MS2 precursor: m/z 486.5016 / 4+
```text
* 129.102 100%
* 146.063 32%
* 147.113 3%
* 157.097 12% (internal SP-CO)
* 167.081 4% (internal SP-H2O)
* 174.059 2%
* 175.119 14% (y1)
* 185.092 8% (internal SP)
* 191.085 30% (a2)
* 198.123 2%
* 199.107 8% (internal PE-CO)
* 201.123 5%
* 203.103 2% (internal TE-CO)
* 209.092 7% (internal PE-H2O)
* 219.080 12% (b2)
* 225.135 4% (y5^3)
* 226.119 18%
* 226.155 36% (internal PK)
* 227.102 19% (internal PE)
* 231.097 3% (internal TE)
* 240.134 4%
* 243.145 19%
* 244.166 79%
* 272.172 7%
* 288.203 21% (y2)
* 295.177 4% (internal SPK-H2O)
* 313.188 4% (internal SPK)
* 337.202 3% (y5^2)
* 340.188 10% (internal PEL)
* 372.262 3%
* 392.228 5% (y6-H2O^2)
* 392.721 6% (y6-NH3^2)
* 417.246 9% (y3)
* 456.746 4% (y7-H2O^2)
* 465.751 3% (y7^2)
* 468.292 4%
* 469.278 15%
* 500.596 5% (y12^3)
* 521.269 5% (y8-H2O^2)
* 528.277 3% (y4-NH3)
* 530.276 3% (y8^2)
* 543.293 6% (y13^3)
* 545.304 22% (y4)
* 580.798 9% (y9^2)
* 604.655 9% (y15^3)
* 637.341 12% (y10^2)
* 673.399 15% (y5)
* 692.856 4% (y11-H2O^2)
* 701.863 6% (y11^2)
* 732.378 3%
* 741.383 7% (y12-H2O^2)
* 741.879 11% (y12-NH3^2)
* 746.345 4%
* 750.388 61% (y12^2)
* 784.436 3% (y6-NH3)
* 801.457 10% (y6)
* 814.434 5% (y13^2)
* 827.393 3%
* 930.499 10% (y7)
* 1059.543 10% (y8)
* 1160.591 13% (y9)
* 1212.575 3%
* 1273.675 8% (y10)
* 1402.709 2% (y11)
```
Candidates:
* MSPKPELTEEQKQEIR, 99%
Modifications: none
Calculated monoisotopic mass: 1941.9830 Da
Explained intensity: 60%
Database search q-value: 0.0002
Taxon: Homo sapiens
Precursor neutral mass: 1941.977 Da
Order not shown by the fragments: none

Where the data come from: This sample is of Homo sapiens origin. Proteolysis was carried out with trypsin. The mass spectrometer used was Orbitrap Exploris 480, with HCD as the fragmentation method.